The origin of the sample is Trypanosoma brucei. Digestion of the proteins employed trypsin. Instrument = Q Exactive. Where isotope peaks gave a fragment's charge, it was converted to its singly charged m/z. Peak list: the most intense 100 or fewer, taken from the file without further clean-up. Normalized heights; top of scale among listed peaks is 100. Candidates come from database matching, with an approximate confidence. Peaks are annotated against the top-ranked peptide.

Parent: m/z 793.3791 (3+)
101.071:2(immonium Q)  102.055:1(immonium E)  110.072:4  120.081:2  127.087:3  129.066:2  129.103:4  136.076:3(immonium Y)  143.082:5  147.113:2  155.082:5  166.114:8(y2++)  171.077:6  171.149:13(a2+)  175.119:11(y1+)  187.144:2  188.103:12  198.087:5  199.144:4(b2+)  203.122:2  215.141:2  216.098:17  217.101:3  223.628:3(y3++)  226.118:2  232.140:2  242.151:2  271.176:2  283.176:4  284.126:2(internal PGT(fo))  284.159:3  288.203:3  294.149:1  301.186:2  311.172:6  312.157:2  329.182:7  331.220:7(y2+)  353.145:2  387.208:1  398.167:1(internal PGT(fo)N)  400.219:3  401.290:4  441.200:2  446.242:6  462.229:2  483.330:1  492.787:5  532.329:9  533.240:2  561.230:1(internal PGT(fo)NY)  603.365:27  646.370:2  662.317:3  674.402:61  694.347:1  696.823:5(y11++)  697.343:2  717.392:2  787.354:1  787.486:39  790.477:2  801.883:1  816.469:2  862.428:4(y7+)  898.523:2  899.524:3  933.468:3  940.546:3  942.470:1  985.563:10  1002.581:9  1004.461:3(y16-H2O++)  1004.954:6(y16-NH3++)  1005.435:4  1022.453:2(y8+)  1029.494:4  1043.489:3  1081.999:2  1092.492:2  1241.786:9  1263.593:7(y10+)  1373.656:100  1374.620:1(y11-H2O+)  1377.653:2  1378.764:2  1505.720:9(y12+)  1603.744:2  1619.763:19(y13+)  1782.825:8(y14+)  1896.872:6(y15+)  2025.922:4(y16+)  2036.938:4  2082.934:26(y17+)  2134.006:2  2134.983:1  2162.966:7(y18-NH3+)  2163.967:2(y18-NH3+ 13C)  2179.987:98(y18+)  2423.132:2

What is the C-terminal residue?
Arginine [R].

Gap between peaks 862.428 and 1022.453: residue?
The separation is 160.025, consistent with cysteine (C) with carbamidomethylation at residue mass 160.031.

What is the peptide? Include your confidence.
#1 VVPGT(fo)NYNLEIQC(cam)GMIDDRR, 85%

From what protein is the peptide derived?
Sodium stibogluconate resistance protein (Tb07.27E10.660, Q57ZF5), residues 374 to 393.

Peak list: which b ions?
b2.

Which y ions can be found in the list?
y1, y2, y3, y7, y8, y10, y11, y12, y13, y14, y15, y16, y17 and y18.